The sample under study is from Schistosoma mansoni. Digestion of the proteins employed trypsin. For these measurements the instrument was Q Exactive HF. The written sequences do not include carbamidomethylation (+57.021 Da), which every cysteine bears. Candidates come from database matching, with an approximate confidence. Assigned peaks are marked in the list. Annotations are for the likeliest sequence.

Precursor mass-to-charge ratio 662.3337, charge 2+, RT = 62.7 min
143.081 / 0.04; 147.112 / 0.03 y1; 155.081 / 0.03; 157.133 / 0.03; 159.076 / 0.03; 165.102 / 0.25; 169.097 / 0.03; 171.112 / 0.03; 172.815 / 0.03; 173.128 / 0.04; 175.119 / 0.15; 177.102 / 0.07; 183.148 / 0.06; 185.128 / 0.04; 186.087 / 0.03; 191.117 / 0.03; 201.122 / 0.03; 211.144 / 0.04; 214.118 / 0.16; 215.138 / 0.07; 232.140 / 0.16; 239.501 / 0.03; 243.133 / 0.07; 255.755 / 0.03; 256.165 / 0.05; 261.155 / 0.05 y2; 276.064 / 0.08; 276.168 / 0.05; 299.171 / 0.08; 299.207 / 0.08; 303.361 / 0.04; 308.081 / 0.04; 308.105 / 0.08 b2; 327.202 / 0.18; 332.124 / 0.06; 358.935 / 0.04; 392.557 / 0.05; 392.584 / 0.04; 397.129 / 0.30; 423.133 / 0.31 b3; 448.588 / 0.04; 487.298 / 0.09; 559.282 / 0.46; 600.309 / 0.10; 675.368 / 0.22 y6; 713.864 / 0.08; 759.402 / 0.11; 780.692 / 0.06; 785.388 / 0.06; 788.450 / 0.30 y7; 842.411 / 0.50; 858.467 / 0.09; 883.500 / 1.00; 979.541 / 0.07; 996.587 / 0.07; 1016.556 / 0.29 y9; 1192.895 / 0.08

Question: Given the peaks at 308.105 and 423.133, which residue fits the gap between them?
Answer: A residue mass of 115.027, that of aspartate (D), matches the observed gap of 115.028.

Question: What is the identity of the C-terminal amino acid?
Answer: K (lysine).

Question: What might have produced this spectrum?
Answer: FCDIITELANK 99%
Apparently also in the isolation window: AAAIIPALDLAQR (2+), giving b2 143.08, y1 175.12, b3 214.12, b4 327.20, y4 487.30, y8 883.50, y9 996.59